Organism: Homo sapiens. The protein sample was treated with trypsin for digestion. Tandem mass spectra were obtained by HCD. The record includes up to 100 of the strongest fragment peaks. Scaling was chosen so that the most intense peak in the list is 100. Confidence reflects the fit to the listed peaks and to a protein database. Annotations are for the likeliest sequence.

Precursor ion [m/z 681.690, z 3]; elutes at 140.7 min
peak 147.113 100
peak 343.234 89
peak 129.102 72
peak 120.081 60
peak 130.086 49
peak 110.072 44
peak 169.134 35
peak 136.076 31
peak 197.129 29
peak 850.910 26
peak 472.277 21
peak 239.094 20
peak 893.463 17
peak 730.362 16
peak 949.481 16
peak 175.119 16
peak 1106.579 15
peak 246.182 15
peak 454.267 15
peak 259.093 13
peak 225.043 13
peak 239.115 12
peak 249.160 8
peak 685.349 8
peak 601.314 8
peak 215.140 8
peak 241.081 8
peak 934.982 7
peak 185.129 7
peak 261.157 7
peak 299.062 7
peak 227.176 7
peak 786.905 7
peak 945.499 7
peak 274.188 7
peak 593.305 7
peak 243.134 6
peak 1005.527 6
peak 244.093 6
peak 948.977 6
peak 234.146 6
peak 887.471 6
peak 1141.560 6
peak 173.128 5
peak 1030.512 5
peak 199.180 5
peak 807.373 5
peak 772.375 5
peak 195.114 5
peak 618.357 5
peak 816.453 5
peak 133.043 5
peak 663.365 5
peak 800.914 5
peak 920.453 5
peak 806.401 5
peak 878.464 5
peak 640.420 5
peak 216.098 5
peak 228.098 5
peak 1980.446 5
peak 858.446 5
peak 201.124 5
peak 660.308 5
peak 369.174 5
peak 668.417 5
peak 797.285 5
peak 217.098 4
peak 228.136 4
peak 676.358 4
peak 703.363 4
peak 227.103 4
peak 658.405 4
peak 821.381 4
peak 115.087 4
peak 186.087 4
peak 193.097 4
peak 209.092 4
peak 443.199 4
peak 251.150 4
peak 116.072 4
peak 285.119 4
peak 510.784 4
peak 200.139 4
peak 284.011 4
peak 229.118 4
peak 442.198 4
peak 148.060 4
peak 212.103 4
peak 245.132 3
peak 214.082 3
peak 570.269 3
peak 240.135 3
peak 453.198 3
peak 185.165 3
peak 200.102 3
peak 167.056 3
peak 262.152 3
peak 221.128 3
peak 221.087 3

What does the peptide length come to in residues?
It has 16 residues.

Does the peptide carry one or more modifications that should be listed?
Yes, this peptide carries carbamidomethylation on C5.

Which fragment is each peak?
120.081,immonium F
129.102,y1-H2O
130.086,y1-NH3
133.043,immonium C(cam)
147.113,y1
169.134,PV-CO internal
197.129,PV internal
209.092,EP-H2O internal
215.140,IT internal
227.103,EP internal
241.081,EE-H2O internal
246.182,y2
259.093,EE internal
343.234,y3
454.267,y4-H2O
472.277,y4
593.305,b9++
601.314,y5
660.308,b5-NH3
730.362,y6
807.373,b6-NH3
850.910,b13++
920.453,b7-NH3
948.977,b15++
1005.527,y8
1106.579,y9

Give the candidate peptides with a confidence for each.
RRGFC[Carbamidomethyl]FITFKEEEPVK [high, 99%]

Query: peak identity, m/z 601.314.
m/z 601.314 = y5; the last 5 residues (EEPVK), charge 1+.

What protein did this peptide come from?
Heterogeneous nuclear ribonucleoprotein D0 (HNRNPD, Q14103), residues 222 to 237.

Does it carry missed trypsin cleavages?
Number missed: 3, directly after R1, R2 and K10.

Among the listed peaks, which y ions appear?
y1, y2, y3, y4, y5, y6, y8 and y9.